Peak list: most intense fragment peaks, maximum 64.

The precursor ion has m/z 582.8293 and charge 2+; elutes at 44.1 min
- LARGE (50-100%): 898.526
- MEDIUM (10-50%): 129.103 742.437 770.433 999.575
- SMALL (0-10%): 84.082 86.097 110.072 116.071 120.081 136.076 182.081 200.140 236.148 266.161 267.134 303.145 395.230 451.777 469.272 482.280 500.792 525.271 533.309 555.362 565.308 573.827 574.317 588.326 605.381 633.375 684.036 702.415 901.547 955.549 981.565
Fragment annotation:
y2 +TF 267.13
y3 +K 395.23
b5 633.38
b6 +H 770.43
b7 +K 898.53
b8 +T 999.58
b2-NH3 303.15
b8-H2O 981.57
a5 605.38
a6 742.44
precursor-H2O 2+ 573.83
precursor-NH3 2+ 574.32
internal-HK 266.16
Imm-K-NH3 84.08
Imm-L/I 86.10
Imm-H 110.07
Imm-F 120.08
Imm-Y 136.08
Candidates: {"YRVTIHKTF": "very strong"}
Mods: none; Formula: C55H85N15O13; Precursor mass error: -0.9 ppm; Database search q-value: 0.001; Protein match: Pre-mRNA-processing-splicing factor 8 (PRPF8, Q6P2Q9); Position in protein: 1786-1794

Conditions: Sample source (organism): Homo sapiens. The sample: material: lung tumor tissue; clinical group: non-small cell lung carcinoma; extract: MHC class I immunoprecipitation (W6/32), eluted peptides. These are peptides measured without any protease digest. MS used: orbitrap.